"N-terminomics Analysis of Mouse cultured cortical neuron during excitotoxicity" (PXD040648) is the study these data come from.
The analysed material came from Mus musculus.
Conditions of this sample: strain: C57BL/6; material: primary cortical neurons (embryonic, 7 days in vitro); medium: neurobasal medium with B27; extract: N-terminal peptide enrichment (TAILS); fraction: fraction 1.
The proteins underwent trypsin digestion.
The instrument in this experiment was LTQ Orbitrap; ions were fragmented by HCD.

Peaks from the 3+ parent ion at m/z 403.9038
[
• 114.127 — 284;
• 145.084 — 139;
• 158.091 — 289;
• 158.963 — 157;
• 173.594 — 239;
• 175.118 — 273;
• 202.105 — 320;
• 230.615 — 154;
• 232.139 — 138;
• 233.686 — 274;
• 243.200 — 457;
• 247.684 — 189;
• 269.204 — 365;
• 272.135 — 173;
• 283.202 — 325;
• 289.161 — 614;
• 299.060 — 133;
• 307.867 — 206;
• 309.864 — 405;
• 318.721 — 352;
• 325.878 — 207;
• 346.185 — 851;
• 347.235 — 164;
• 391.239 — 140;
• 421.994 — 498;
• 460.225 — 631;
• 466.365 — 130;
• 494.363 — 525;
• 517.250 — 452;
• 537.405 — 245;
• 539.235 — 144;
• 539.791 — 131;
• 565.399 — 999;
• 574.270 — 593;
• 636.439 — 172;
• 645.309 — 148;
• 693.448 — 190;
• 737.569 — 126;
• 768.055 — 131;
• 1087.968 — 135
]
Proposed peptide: [Dimethyl:2H(4)]-VK[Dimethyl:2H(4)]MAAAGGGGGGGR - very likely
Chemical formula: C49H80[2H]8N18O15S | Calculated mass: 1208.6899 Da | Precursor mass error: -0.3 ppm | Matched intensity: 70% | Source protein: Heterogeneous nuclear ribonucleoprotein L (Hnrnpl, Q8R081) | Residues: 33-46 | Residues whose order the peaks leave open: K2-A4
Identified fragments:
m/z 175.118: y1
m/z 232.139: y2
m/z 289.161: y3
m/z 145.084: y3++
m/z 346.185: y4
m/z 173.594: y4++
m/z 202.105: y5++
m/z 460.225: y6
m/z 230.615: y6++
m/z 517.250: y7
m/z 574.270: y8
m/z 645.309: y9
m/z 539.791: y13++
m/z 494.363: b4
m/z 247.684: b4++
m/z 565.399: b5
m/z 283.202: b5++
m/z 636.439: b6
m/z 318.721: b6++
m/z 693.448: b7
m/z 347.235: b7++
m/z 158.091: y1-NH3
m/z 272.135: y3-NH3
m/z 466.365: a4
m/z 537.405: a5